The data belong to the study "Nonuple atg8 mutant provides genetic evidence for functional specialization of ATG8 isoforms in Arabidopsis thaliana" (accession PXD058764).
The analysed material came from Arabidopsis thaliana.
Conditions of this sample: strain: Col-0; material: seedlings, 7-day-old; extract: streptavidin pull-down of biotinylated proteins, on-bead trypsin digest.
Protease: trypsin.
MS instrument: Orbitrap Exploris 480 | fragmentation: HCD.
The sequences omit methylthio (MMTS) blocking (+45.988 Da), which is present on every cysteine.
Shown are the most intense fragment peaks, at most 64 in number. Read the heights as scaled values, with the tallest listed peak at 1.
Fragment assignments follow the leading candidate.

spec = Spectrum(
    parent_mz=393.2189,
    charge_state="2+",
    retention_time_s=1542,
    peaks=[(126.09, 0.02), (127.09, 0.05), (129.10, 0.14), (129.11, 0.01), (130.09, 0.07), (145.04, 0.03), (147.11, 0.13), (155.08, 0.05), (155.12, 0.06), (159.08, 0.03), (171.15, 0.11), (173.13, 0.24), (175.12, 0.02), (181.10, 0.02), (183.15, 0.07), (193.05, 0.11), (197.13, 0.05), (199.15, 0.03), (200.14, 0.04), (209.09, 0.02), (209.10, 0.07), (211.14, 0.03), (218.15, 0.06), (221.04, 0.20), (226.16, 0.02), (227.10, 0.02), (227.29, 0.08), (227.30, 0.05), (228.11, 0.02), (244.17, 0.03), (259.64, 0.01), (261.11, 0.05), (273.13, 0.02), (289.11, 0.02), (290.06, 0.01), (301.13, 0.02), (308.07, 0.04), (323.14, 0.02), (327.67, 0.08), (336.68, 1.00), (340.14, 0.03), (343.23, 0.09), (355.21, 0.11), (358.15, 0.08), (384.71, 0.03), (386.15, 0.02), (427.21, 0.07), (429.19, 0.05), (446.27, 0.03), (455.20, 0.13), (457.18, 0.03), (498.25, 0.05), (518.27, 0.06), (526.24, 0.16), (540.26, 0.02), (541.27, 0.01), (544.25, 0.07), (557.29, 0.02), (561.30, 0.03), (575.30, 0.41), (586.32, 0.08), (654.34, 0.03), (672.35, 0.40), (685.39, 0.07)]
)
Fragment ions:
| m/z | ion |
|---|---|
| 127.09 | internal-PG-CO |
| 129.10 | y1-H2O |
| 130.09 | y1-NH3 |
| 147.11 | y1 |
| 155.08 | internal-PG |
| 183.15 | a2 |
| 200.14 | y2-H2O |
| 209.10 | internal-HA |
| 211.14 | b2 |
| 218.15 | y2 |
| 259.64 | y4++ |
| 273.13 | internal-YH-CO |
| 301.13 | internal-YH |
| 336.68 | y6++ |
| 355.21 | y3 |
| 358.15 | internal-GYH |
| 384.71 | precursor-NH3++ |
| 429.19 | internal-GYHA |
| 455.20 | internal-PGYH |
| 518.27 | y4 |
| 526.24 | internal-PGYHA |
| 575.30 | y5 |
| 672.35 | y6 |
Top hit: LPGYHAK 99%
Chemical formula: C37H56N10O9
Calculated mass: 784.4232 Da
Precursor error: +0.1 ppm
Share of listed intensity explained: 61%
Bond coverage: 6 of 6
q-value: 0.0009
Neutral mass: 784.423 Da
Stretches of unproven order: none